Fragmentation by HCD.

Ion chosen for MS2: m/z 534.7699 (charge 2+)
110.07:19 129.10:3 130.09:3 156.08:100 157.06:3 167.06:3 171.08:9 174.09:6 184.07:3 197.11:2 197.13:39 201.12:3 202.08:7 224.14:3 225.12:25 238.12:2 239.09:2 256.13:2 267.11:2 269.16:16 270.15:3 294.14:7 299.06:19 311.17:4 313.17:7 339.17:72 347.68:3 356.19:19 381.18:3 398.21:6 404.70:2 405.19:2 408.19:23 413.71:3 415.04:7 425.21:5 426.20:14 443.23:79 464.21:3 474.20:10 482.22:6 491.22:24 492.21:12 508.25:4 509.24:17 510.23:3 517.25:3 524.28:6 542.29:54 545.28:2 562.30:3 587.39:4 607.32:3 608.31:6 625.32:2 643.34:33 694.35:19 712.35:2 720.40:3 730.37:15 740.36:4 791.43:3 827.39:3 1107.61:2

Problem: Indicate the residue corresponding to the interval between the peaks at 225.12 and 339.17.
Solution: The separation is 114.05, consistent with asparagine (N) at residue mass 114.04.

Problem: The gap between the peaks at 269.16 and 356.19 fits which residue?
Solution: Spacing 87.03 -> serine (S), residue mass 87.03.

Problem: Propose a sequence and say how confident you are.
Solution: [-17.0265]-QLNSTVSSLH, very strong, 99%

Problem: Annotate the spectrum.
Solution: y1 = 156.08, y2 = 269.16, y3 = 356.19, y4 = 443.23, y5 = 542.29, y6 = 643.34, y7 = 730.37, b2 = 225.12, b3 = 339.17, b4 = 426.20, y4-H2O = 425.21, y5-H2O = 524.28, y6-H2O = 625.32, y6-H2O 2+ = 313.17, y8-NH3 = 827.39, y8-H2O 2+ = 413.71, b4-H2O = 408.19, b5-H2O = 509.24, a2 = 197.13, a3 = 311.17, a4 = 398.21, internal NS-CO = 174.09, internal NS-H2O = 184.07, internal TV = 201.12, internal NS = 202.08, H immonium = 110.07

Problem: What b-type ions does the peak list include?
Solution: b2, b3 and b4.

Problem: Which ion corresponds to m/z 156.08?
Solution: Ion y1 is the peak at m/z 156.08: the last residue (H), charge 1+.

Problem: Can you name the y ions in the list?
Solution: y1, y2, y3, y4, y5, y6 and y7.

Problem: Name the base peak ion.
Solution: Ion: y1. m/z: 156.08. Corresponds to the last residue (H), charge 1+.